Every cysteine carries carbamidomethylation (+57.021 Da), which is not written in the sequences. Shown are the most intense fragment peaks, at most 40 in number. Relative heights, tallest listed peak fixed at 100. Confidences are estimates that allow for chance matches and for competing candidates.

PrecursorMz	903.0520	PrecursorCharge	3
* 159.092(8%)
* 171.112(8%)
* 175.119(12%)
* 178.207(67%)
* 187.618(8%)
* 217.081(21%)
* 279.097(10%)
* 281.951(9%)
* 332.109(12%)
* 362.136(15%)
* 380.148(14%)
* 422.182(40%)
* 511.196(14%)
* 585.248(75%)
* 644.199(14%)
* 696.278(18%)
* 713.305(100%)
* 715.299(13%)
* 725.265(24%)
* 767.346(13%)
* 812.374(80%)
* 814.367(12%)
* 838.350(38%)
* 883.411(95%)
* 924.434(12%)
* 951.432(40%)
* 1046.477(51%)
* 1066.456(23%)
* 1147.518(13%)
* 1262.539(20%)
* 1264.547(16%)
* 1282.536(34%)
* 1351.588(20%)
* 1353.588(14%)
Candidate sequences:
* GNDDHWIIDTDYDTYAVQYSCR, 0.99
Molecular formula: C117H163N31O42S
Calculated monoisotopic mass: 2706.1293 Da
Matched intensity: 78%
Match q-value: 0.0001
Measured neutral mass: 2706.134 Da
Peak annotations:
* 159.092(8%) = W immonium
* 171.112(8%) = internal-AV
* 175.119(12%) = y1
* 178.207(67%) = n/a
* 187.618(8%) = n/a
* 217.081(21%) = internal-DT
* 279.097(10%) = internal-DY
* 281.951(9%) = n/a
* 332.109(12%) = internal-DTD
* 362.136(15%) = internal-TDY-H2O
* 380.148(14%) = internal-TDY
* 422.182(40%) = y3
* 511.196(14%) = n/a
* 585.248(75%) = y4
* 644.199(14%) = n/a
* 696.278(18%) = y5-NH3
* 713.305(100%) = y5
* 715.299(13%) = n/a
* 725.265(24%) = b6
* 767.346(13%) = n/a
* 812.374(80%) = y6
* 814.367(12%) = n/a
* 838.350(38%) = b7
* 883.411(95%) = y7
* 924.434(12%) = n/a
* 951.432(40%) = b8
* 1046.477(51%) = y8
* 1066.456(23%) = b9
* 1147.518(13%) = y9
* 1262.539(20%) = y10
* 1264.547(16%) = n/a
* 1282.536(34%) = b11
* 1351.588(20%) = n/a
* 1353.588(14%) = n/a

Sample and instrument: The sample originates from Macaca mulatta. The proteins underwent trypsin digestion. Instrument used: Orbitrap Fusion Lumos. Fragmentation used: HCD.